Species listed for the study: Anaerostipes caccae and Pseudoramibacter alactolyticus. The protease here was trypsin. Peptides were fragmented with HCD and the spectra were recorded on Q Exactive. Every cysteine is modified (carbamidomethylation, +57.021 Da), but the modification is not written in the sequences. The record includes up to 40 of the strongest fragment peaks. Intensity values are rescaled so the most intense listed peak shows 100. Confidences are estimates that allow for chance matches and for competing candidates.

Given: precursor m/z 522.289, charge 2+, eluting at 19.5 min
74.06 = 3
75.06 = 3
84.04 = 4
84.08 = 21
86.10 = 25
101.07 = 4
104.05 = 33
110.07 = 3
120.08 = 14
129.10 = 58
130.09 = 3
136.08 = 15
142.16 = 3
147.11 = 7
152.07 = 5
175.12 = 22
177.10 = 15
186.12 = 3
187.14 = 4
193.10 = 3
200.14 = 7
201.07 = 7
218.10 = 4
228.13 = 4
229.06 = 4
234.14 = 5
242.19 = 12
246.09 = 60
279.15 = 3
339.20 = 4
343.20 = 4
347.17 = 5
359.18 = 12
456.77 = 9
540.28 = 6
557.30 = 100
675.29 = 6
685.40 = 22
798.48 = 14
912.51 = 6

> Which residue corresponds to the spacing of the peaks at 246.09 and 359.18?
The residue matching the gap of 113.09 is leucine or isoleucine (L/I), residue mass 113.08.

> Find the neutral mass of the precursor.
Take the m/z, subtract 1.00728, multiply what remains by 2, and you get 1042.563 Da.

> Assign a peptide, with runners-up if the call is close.
MNLKPLGDR (confident, 99%)

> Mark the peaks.
175.12 y1 +R, 347.17 y3 +GD, 557.30 y5 +PL, 279.15 y5^2, 685.40 y6 +K, 343.20 y6^2, 798.48 y7 +L, 456.77 y8^2 +N, 246.09 b2 +MN, 359.18 b3 +L, 540.28 y5-NH3, 229.06 b2-NH3, 218.10 a2, 200.14 int NL-CO, 228.13 int NL, 242.19 int LK, 84.08 K-NH3 immonium, 86.10 L/I immonium, 104.05 M immonium

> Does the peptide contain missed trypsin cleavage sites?
Missed sites: 0.

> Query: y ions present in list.
y1, y3, y5, y6, y7 and y8.

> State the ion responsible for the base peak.
What appears at m/z 557.30 is y5, namely the last 5 residues (PLGDR), charge 1+.